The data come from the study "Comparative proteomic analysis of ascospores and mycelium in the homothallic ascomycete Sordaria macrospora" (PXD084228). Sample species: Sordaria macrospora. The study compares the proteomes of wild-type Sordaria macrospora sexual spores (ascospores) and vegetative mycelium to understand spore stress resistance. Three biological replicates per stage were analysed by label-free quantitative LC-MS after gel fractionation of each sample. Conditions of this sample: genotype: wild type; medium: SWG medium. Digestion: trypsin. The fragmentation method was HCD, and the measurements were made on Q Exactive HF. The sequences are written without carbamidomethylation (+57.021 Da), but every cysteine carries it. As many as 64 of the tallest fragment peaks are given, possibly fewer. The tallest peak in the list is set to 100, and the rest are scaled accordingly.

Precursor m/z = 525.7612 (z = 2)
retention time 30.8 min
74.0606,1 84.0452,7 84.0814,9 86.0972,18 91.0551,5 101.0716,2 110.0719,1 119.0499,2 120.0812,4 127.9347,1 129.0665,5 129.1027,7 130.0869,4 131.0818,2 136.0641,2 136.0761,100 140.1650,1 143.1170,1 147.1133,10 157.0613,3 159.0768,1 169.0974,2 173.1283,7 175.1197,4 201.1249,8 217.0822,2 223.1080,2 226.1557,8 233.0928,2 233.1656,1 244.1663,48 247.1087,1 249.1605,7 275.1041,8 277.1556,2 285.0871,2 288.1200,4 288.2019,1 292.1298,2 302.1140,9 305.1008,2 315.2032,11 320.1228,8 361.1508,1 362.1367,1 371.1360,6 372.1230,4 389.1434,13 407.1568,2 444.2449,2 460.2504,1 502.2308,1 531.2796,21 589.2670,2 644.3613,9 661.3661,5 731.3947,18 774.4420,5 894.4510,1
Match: [Formyl]-QYSLSEAPK
How sure: good, 90%
Other possibilities: none in contention
Mods: formylation on the N-terminus
Mass error: +4.7 ppm
Share of listed intensity explained: 82%
From protein: nitric oxide dioxygenase (SMACR_05696, A0A8S8ZP45)
Protein's organism: Sordaria macrospora
Measured neutral mass: 1049.508 Da
Residues the ladder does not order: none
Peak annotations: 84.0452 = E-H2O immonium, 84.0814 = K-NH3 immonium, 86.0972 = L/I immonium, 101.0716 = Q immonium, 129.0665 = a1, 129.1027 = y1-H2O, 130.0869 = y1-NH3, 136.0761 = Y immonium, 147.1133 = y1, 157.0613 = b1, 169.0974 = int(AP), 173.1283 = int(SL-CO), 201.1249 = int(SL), 217.0822 = int(SE), 226.1557 = y2-H2O, 244.1663 = y2, 288.1200 = int(SEA), 292.1298 = a2, 302.1140 = b2-H2O, 315.2032 = y3, 320.1228 = b2, 389.1434 = b3-H2O, 407.1568 = b3, 444.2449 = y4, 502.2308 = b4-H2O, 531.2796 = y5, 589.2670 = b5-H2O, 644.3613 = y6, 731.3947 = y7, 894.4510 = y8